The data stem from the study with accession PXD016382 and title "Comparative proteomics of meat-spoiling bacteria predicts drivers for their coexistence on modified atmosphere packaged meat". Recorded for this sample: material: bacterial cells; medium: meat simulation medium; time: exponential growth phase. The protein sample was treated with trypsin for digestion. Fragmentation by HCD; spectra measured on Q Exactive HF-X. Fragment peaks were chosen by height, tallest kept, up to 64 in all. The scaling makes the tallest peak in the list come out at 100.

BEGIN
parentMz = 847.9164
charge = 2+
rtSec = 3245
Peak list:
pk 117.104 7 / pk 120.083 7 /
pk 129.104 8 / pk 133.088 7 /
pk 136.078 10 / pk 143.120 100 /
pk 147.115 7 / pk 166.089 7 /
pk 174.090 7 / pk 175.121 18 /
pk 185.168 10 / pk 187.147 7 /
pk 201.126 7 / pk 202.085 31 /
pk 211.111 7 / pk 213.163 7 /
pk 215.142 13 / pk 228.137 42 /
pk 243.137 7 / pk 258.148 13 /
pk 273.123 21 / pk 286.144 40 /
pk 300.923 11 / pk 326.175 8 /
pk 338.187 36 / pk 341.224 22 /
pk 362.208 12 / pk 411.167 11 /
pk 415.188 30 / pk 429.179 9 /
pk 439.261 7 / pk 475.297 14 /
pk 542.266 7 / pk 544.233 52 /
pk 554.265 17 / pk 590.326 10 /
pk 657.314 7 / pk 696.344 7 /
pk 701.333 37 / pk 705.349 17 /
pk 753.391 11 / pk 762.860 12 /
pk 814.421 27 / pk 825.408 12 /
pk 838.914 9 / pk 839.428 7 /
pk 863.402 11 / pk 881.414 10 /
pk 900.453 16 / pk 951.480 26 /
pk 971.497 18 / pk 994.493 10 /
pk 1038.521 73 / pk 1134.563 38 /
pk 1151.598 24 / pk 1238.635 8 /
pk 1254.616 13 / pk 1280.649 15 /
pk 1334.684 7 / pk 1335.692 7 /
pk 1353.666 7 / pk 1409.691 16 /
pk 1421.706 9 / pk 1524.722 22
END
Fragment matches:
| m/z | ion |
|---|---|
| 175.12 | y1 +R |
| 338.19 | y2 +Y |
| 554.27 | y4 +SE |
| 701.33 | y5 +F |
| 814.42 | y6 +I |
| 951.48 | y7 +H |
| 1038.52 | y8 +S |
| 1151.60 | y9 +I |
| 1280.65 | y10 +E |
| 1409.69 | y11 +E |
| 705.35 | y11^2 |
| 1524.72 | y12 +D |
| 762.86 | y12^2 |
| 286.14 | b2 +[+57.0215]-ID |
| 415.19 | b3 +E |
| 544.23 | b4 +E |
| 657.31 | b5 +I |
| 881.41 | b7 +SH |
| 994.49 | b8 +I |
| 1134.56 | y9-17 |
| 696.34 | y11-18^2 |
| 863.40 | b7-18 |
| 143.12 | a1 |
| 258.15 | a2 |
| 838.91 | prec-18^2 |
| 201.13 | int IS |
| 215.14 | int EI-28 |
| 243.14 | int EI |
| 120.08 | F immonium |
| 136.08 | Y immonium |
Best candidate: [+57.0215]-IDEEISHIFSEYR, strong
Molecular formula: C75H111N19O26
Calculated monoisotopic mass: 1693.7948 Da
Precursor mass error: +13.8 ppm
Explained intensity: 64%
Bond coverage: 11 of 12
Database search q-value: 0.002
Neutral mass: 1693.818 Da
Residues the ladder does not order: S10-E11